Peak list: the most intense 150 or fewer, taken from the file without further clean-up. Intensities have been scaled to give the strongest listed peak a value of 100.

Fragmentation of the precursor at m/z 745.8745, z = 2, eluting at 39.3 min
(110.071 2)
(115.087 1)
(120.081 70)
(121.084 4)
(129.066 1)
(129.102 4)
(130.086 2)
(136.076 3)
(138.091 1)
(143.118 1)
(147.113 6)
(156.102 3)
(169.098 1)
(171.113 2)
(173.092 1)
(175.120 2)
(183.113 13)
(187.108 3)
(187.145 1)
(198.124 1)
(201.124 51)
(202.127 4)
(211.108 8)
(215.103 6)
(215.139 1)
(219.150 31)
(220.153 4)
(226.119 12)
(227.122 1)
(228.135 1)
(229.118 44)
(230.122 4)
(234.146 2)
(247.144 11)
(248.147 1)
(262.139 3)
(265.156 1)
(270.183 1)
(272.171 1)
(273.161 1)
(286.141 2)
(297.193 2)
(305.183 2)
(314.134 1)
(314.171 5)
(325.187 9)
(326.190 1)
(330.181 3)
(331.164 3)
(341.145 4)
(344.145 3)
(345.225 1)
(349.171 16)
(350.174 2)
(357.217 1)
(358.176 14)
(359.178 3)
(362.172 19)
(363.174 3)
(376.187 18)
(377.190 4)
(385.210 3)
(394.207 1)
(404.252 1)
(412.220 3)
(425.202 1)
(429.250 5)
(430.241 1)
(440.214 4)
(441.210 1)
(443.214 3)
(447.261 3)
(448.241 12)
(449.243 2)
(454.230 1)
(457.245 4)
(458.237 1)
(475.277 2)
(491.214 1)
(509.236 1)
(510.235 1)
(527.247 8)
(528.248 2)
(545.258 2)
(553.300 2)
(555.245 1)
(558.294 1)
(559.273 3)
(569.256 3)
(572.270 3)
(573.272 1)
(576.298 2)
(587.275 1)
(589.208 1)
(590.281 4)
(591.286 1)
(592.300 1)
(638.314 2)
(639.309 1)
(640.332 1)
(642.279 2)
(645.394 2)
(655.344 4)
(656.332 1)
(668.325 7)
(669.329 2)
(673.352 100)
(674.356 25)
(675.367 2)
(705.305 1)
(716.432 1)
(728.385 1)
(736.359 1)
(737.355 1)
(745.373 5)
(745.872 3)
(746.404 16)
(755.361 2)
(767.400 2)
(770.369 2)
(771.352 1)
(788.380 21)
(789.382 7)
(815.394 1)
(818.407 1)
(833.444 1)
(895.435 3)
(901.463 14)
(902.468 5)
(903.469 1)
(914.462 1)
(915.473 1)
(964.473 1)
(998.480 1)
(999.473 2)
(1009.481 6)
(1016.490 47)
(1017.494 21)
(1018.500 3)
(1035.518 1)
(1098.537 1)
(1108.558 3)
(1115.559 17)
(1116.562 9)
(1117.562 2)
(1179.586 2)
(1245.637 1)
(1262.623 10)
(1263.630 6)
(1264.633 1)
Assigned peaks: 120.081 is imm F, 121.084 is imm F+i, 129.102 is y1-18, 130.086 is y1-17, 147.113 is y1, 169.098 is VS-18 internal, 187.108 is VS internal, 198.124 is PQ-28 internal, 201.124 is a2, 202.127 is a2+i, 211.108 is b2-18, 215.103 is VD internal, 219.150 is VF-28 internal, 220.153 is VF-28 internal+i, 226.119 is PQ internal, 227.122 is PQ internal+i, 228.135 is QV internal, 229.118 is b2, 230.122 is b2+i, 247.144 is VF internal, 248.147 is VF internal+i, 262.139 is y2, 325.187 is PQV internal, 326.190 is PQV internal+i, 331.164 is y3-18, 341.145 is DPQ internal, 344.145 is DID internal, 349.171 is y3, 350.174 is y3+i, 358.176 is b3-18, 359.178 is b3-18+i, 362.172 is FVD internal, 363.174 is FVD internal+i, 376.187 is b3, 377.190 is b3+i, 412.220 is PQVS internal, 440.214 is DPQV internal, 443.214 is VDID internal, 448.241 is y4, 449.243 is y4+i, 454.230 is IDPQ internal, 457.245 is b4-18, 527.247 is PQVSD internal, 528.248 is PQVSD internal+i, 559.273 is y5-17, 572.270 is b5-18, 573.272 is b5-18+i, 576.298 is y5, 590.281 is b5, 591.286 is b5+i, 655.344 is y6-18, 673.352 is y6, 674.356 is y6+i, 745.872 is prec(2+), 770.369 is y7-18, 771.352 is y7-17, 788.380 is y7, 789.382 is y7+i, 901.463 is y8, 902.468 is y8+i, 903.469 is y8+2i, 998.480 is y9-18, 999.473 is y9-17, 1016.490 is y9, 1017.494 is y9+i, 1018.500 is y9+2i, 1098.537 is y10-17, 1115.559 is y10, 1116.562 is y10+i, 1117.562 is y10+2i, 1262.623 is y11, 1263.630 is y11+i, 1264.633 is y11+2i
Peptide: EVFVDIDPQVSDK
Match probability: 0.99
Modified residues: none
Explained intensity: 82%
Bonds covered: 11 of 12
From protein: Protein arginine methyltransferase NDUFAF7, mitochondrial (NDUFAF7, Q7L592)
Location: 235-247
Protein's organism: Homo sapiens
Order not shown by the fragments: E1-V2

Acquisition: The sample analysed here came from Homo sapiens. The sample: strain: HEK293T; material: cells; treatment: bait: NME4. Digestion protease: trypsin. Precursors were fragmented using HCD; instrument: Q Exactive HF.